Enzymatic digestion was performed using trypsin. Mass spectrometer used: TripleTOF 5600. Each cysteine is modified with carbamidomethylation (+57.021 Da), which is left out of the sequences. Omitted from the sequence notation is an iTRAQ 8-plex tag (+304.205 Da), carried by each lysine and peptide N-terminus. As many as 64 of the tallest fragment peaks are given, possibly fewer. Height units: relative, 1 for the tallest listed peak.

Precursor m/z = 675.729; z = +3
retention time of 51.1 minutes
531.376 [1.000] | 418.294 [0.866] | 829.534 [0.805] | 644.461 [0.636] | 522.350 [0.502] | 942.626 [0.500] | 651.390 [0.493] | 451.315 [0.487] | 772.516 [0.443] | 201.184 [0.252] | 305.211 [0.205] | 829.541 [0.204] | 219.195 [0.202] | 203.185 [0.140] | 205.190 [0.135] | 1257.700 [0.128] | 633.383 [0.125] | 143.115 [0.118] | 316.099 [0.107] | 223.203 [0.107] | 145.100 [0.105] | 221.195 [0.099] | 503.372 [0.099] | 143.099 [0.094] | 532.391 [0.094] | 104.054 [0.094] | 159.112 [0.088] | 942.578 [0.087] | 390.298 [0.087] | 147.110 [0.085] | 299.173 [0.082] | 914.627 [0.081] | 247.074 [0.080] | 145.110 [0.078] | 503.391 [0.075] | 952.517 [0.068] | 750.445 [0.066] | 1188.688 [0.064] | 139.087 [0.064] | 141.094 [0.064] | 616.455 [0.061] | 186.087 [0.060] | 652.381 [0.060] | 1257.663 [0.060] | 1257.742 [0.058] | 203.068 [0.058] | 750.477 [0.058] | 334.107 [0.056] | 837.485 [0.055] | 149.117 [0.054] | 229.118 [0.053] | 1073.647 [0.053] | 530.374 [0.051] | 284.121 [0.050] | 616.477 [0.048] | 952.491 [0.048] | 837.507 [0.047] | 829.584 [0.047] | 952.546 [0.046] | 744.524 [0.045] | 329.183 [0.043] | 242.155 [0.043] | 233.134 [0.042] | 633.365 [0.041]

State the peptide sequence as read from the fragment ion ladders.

Charge 3+ and m/z 675.729 put the neutral mass of the precursor at 2024.165 Da.

y fragments, read from the C-terminus, starting with one water and one proton (19.018):
y1 451.315: +432.297 = K(+304.21)
y2 522.350: +71.035 = A
y3 651.390: +129.040 = E
y(n) 837.485: +186.095 = tentatively W, or S + V, order unknown
y(n) 952.517: +115.032 = D
Whole peptide (MH+) minus the last y ion: 1072.66 = a gap, not read here

The b series is read from the N-terminus and starts from a proton (1.007):
b1 418.294: +417.287 = L/I with the terminal +304.21
b2 531.376: +113.082 = L/I
b3 644.461: +113.085 = L/I
b4 772.516: +128.055 = Q
b5 829.541: +57.025 = G
b6 942.626: +113.085 = L/I
b8 1188.688: +246.062 = tentatively D + M, order unknown

Across the two ladders, b 942.626 to the complement of y 952.517: 131.04 = M

Reading, N- to C-terminus: LLLQGLMD<186.095>EAK (unresolved stretches are given as masses). L = Leu or Ile.

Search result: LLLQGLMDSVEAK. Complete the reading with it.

- SV: calculated 186.100, observed 186.095
The whole peptide comes to 2024.180 Da, against 2024.165 measured.

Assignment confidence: confident
Fragment assignments: 104.054 (immonium M); 186.087 (internal QG); 229.118 (internal VE); 247.074 (internal MD); 305.211 (cleaved tag); 334.107 (internal MDS); 390.298 (a_1); 418.294 (b_1); 451.315 (y_1); 522.350 (y_2); 531.376 (b_2); 633.383 (y_3-H2O); 644.461 (b_3); 651.390 (y_3); 744.524 (a_4); 772.516 (b_4); 829.541 (b_5); 837.485 (y_5); 914.627 (a_6); 942.626 (b_6); 952.517 (y_6); 1188.688 (b_8); 1257.700 (b_9-H2O)